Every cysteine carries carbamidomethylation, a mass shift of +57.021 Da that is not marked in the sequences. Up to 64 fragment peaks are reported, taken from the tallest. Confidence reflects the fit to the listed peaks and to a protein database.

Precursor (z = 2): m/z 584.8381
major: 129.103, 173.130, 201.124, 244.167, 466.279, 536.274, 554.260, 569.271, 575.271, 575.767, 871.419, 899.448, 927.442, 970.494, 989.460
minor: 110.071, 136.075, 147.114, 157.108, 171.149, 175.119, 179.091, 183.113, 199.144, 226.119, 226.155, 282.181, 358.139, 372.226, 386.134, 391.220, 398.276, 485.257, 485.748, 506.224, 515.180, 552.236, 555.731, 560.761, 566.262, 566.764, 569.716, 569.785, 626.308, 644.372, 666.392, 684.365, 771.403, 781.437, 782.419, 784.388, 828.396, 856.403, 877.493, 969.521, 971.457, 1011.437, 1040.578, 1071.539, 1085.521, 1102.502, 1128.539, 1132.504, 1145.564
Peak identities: 147.114: y1 +K, 372.226: y3 +PQ, 684.365: y6 +PQS, 771.403: y7 +S, 1040.578: y10 +GLV, 398.276: b4, 129.103: y1-H2O, 282.181: b3-NH3
Rank 1: KGLVSPQSPQK
Posterior probability: 80%
Could also be: KGLVSPQSQPK (prob. 10%)
Observed mass: 1167.662 Da

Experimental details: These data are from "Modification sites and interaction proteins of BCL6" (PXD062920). The specimen is from Homo sapiens. Recorded for this sample: material: BCL6 immunocomplex gel band; extract: BCL6 immunoprecipitation, in-gel trypsin digest; treatment: bait: BCL6. Protein digestion was performed with trypsin. Fragment spectra were generated by HCD and measured on Orbitrap Fusion Lumos.